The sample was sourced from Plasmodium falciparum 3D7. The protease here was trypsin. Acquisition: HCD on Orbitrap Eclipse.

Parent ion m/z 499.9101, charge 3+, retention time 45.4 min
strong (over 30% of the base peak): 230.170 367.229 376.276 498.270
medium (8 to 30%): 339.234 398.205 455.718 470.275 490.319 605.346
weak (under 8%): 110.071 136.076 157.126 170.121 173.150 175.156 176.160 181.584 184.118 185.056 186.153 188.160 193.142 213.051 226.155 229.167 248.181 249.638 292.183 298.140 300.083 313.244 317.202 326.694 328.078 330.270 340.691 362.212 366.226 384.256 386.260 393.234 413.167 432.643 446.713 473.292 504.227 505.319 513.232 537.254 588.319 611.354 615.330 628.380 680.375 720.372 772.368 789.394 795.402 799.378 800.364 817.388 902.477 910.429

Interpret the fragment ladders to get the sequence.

Precursor m/z 499.9101, charge 3+, neutral mass 1496.708 Da.

y series (read from the C-terminus; start 19.018, water plus a proton):
y1 376.276: +357.258 = K(+229.16)
y2 490.319: +114.043 = N
y3 605.346: +115.027 = D
y4 720.372: +115.026 = D
MH+ - last y ion: 777.34 = an open gap

For the b series, read from the N-terminus and start from a proton (1.007):
b1 367.229: +366.222 = H with the terminal +229.16
b2 498.270: +131.041 = M
b3 611.354: +113.084 = L/I

The complement of y 720.372 lies 167.00 from b 611.354: S(+79.97)

(+229.16)-HMLS(+79.97)DDNK(+229.16) matches; calculated mass 1496.710 Da. The mass differences alone cannot distinguish L from I.

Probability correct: 99%
Fragment ions:
- y1, 376.28
- y2, 490.32
- y3, 605.35
- y4, 720.37
- b1, 367.23
- b1++, 184.12
- b2, 498.27
- b2++, 249.64
- b3, 611.35
- y2-NH3, 473.29
- y3-NH3, 588.32
- y5-H3PO4, 789.39
- y6-H3PO4, 902.48
- b4-H3PO4, 680.38
- b4-H3PO4++, 340.69
- b5-H3PO4, 795.40
- b5-H3PO4++, 398.21
- b6-H3PO4, 910.43
- b6-H3PO4++, 455.72
- a1, 339.23
- a2, 470.28
- immonium H, 110.07
- whole tag, 230.17